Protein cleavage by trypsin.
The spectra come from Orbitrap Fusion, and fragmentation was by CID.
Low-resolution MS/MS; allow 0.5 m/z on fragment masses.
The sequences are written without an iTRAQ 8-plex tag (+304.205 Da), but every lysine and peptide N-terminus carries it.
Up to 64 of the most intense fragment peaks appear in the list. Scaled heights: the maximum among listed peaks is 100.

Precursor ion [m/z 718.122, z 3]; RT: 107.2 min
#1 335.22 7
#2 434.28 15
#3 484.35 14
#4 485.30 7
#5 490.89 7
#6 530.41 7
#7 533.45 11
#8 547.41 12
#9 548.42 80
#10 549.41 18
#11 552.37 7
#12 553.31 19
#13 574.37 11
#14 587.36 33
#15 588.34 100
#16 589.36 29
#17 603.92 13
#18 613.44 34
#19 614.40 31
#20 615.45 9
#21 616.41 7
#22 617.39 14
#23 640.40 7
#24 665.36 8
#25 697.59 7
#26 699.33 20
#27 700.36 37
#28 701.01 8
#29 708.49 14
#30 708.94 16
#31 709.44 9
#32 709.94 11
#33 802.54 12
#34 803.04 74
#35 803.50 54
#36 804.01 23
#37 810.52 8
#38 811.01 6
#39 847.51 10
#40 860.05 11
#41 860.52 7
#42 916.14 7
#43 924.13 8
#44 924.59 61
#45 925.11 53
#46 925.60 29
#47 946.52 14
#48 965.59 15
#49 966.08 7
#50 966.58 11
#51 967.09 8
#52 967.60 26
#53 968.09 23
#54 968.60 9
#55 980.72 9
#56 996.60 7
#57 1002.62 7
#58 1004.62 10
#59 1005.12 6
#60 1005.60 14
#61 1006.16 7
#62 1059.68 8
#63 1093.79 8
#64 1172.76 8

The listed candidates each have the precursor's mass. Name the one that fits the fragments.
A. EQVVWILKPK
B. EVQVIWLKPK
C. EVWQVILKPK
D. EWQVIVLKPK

Candidate C: EVWQVILKPK. A count of matched b and y ions gives 12 for A, 13 for B, 15 for C and 11 for D.

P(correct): 99%
Annotation: 548.42 = y2, 980.72 = y3, 490.89 = y3 2+, 1093.79 = y4, 547.41 = y4 2+, 603.92 = y5 2+, 810.52 = y8 2+, 860.05 = y9 2+, 434.28 = b1, 533.45 = b2, 847.51 = b4, 946.52 = b5, 1059.68 = b6, 1172.76 = b7, 803.04 = b8 2+, 549.41 = y2 13C